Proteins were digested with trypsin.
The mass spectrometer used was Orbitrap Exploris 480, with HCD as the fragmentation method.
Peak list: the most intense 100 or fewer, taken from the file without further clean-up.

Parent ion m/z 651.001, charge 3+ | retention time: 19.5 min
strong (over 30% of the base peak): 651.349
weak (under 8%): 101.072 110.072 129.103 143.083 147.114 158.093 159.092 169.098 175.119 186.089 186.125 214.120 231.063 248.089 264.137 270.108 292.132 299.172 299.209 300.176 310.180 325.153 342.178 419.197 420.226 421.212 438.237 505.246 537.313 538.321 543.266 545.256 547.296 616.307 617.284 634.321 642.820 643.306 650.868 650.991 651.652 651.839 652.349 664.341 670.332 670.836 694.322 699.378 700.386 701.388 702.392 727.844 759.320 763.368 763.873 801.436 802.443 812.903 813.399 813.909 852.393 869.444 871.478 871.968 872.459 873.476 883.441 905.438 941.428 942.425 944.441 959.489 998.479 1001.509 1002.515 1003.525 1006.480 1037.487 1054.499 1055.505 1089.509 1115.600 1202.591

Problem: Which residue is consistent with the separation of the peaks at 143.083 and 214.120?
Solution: Delta = 71.037; match: alanine (A) (residue mass 71.037).

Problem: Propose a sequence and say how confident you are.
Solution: AAAIVADHGSVTGHMASLSR 99%

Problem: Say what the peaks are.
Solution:
110.072,immonium H
143.083,b2
158.093,y1-17
175.119,y1
186.125,a3
214.120,b3
421.212,y8-17^2
547.296,b12^2
664.341,y6
670.332,y13^2
670.836,y13^2 M+1
727.844,y14^2
763.368,y15^2
763.873,y15^2 M+1
812.903,y16^2
813.399,y16^2 M+1
869.444,y17^2
959.489,y9
1202.591,y12